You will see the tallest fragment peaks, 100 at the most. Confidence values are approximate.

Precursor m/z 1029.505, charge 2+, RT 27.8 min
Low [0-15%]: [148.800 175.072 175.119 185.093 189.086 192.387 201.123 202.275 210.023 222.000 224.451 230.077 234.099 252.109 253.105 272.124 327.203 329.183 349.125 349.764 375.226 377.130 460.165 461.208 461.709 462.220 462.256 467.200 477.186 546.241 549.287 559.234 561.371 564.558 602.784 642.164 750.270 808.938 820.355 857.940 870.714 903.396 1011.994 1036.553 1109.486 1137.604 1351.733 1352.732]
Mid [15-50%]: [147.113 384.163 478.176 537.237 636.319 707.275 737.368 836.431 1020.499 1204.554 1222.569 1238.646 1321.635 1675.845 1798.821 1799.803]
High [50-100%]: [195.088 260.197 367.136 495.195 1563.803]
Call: HGGDQPDLTTSIVTSSSDIK - 0.99
Elemental formula: C85H140N24O35; Bond coverage: 17 of 19; Source protein: Phosphate acetyltransferase (pta, B6EI60); Species: Aliivibrio salmonicida; Observed mass: 2056.995 Da; Residues whose order the peaks leave open: H1-G2, P6-D7
Ion assignments:
y1	147.11
int SS	175.07
int TS	189.09
b2	195.09
int SI	201.12
int GGD	230.08
b3-18	234.10
b3	252.11
y2	260.20
b4-18	349.13
b4	367.14
y3	375.23
int SSSD	377.13
y4	462.26
a5	467.20
b5-18	477.19
b5	495.20
b11-18(2+)	546.24
y5	549.29
b12-18(2+)	602.78
y6	636.32
b7	707.28
y7	737.37
b8	820.36
y8	836.43
b9-18	903.40
parent-18(2+)	1020.50
y10	1036.55
b11	1109.49
y11	1137.60
b12-18	1204.55
b12	1222.57
y12	1238.65
b13	1321.64
y13	1351.73
y13 13C	1352.73
y15	1563.80
b18	1798.82

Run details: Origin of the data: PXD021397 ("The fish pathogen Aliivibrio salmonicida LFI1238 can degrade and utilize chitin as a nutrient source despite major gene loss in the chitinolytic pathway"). The biological source of the sample is Aliivibrio salmonicida LFI1238. Protease for the digest: trypsin. Data were collected with HCD fragmentation on Q Exactive.